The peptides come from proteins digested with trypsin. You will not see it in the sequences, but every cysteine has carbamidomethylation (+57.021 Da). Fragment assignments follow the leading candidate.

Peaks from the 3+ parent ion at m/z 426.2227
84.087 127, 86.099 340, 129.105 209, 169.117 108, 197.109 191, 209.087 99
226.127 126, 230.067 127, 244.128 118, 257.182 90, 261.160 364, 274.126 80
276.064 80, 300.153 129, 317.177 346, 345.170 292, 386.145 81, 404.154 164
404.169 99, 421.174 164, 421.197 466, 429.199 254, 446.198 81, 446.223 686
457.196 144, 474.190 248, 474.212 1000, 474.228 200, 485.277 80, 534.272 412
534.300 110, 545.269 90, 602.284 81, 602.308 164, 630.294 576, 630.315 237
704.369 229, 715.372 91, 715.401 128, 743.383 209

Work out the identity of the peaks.
y2 +NK	261.160
y4 +IC	534.272
y6 +GL	704.369
b3 +RGM	345.170
b4 +E	474.212
b6 +VG	630.294
b7 +L	743.383
y2-NH3	244.128
y3-NH3	404.154
a3	317.177
a6	602.308
imm(L/I)	86.099

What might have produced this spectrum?
RGMEVGLICNK, confident